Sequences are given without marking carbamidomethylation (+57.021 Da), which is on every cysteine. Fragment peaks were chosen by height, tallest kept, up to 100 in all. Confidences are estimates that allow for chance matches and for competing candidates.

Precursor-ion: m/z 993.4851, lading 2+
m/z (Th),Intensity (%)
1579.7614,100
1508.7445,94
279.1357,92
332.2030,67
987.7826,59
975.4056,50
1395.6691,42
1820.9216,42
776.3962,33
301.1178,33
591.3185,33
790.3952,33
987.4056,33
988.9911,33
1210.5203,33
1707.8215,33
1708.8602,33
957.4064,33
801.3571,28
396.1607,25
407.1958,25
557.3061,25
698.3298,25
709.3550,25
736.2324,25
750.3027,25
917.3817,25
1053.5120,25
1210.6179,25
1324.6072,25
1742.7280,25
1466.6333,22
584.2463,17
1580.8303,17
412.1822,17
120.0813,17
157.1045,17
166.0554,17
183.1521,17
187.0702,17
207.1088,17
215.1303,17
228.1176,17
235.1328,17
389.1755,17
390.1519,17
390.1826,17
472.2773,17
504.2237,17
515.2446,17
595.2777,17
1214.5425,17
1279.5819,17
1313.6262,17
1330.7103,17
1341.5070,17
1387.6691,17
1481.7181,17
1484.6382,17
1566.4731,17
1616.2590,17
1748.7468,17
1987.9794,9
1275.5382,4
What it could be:
1. YHPEVELNEVNALAQLM(+15.99) - leaning
Observed mass: 1984.956 Da
Matched peaks:
166.0554,y1
279.1357,y2
407.1958,y3
591.3185,y5
698.3298,b12²⁺
776.3962,y7
790.3952,b14²⁺
1324.6072,b11
1395.6691,b12
1508.7445,b13
1579.7614,b14
1707.8215,b15
1820.9216,b16

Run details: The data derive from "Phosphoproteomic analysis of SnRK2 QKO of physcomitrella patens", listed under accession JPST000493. Phosphopeptide analysis by LC-MS/MS on a TripleTOF 5600; identification with Mascot and label-free quantification with Skyline. Recorded for this sample: organism: Physcomitrella patens. The peptides come from proteins digested with trypsin. The instrument used was TripleTOF 5600.